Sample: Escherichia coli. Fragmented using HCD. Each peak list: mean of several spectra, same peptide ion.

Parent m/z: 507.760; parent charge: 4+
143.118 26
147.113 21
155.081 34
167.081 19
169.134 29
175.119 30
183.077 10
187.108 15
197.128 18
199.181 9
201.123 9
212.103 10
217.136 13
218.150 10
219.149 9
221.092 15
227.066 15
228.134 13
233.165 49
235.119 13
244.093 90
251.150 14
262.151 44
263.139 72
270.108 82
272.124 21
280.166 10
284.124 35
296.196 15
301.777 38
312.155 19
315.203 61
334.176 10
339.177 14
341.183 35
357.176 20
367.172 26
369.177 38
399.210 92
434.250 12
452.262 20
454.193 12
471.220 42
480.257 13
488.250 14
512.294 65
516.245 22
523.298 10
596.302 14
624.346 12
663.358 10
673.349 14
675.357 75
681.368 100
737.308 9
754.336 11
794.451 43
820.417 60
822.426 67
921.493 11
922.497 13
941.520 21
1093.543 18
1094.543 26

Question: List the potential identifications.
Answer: DQLNPGEYGLFLGTAHPAK, 99%

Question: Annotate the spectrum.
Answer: 681.368 y7; 244.093 b2; 315.203 y3; 262.151 y5²⁺; 794.451 y8; 471.220 b4; 284.124 int(PGE); 367.172 int(GTAH); 147.113 y1; 941.520 y9; 357.176 b3; 452.262 y4; 227.066 b2-NH3; 434.250 y4-H2O; 624.346 y6; 454.193 b4-NH3; 754.336 b7; 334.176 int(YGL); 218.150 y2; 663.358 y7-H2O; 523.298 y5; 737.308 b7-NH3; 201.123 y2-NH3

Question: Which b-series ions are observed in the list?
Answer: b2, b3, b4 and b7.

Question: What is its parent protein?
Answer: Threonine synthase (thrC, P00934), residues 363 to 381.

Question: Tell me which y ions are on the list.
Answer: y1, y2, y3, y4, y5, y6, y7, y8 and y9.